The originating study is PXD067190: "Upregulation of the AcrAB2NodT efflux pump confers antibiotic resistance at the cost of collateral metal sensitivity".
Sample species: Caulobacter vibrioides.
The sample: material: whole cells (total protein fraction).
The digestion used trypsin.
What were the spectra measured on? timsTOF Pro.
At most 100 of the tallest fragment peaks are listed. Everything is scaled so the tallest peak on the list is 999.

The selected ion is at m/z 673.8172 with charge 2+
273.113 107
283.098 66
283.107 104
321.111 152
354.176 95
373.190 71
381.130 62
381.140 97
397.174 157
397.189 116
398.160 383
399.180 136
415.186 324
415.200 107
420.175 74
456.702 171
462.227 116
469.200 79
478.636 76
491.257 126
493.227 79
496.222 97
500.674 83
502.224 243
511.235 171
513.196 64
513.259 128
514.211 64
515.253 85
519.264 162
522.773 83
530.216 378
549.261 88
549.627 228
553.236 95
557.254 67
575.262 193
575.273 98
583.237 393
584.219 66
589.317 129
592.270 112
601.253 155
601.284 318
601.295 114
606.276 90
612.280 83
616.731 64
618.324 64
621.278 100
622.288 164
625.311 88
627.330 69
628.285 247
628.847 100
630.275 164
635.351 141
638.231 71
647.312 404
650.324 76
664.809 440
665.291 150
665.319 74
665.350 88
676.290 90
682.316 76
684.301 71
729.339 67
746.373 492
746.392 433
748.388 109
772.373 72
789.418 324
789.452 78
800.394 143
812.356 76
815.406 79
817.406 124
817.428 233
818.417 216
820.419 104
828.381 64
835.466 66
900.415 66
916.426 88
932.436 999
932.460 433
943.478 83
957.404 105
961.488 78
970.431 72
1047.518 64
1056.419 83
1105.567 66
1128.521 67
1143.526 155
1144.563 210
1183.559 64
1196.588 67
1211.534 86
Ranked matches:
1) KDQFQVADPNGQ, confident
Theoretical neutral mass: 1345.6262 Da
Precursor mass error: -4.7 ppm
Matched intensity: 39%
Bond coverage: 7 of 11
Source protein: OmpA-related protein (CC_0925, Q9A9P9)
Residues: 574-585
Protein's organism: Caulobacter vibrioides
Observed mass: 1345.620 Da
Cleavage: one end was not made by the enzyme
Residues whose order the peaks leave open: K1-F4, G11-Q12
Marked peaks: 932.436 = b8; 664.809 = precursor-H2O^2; 746.392 = b6; 647.312 = b5; 583.237 = y6-H2O; 398.160 = y4-NH3; 530.216 = y5; 789.418 = a7; 502.224 = b4-NH3; 817.428 = b7; 519.264 = b4; 601.253 = y6; 1143.526 = b10; 800.394 = b7-NH3; 491.257 = a4; 592.270 = b11-NH3^2; 415.200 = y4; 354.176 = b3-H2O; 515.253 = b9^2; 682.316 = y7-H2O; 665.319 = precursor-NH3^2; 513.196 = y5-NH3; 828.381 = y8; 1183.559 = b11-NH3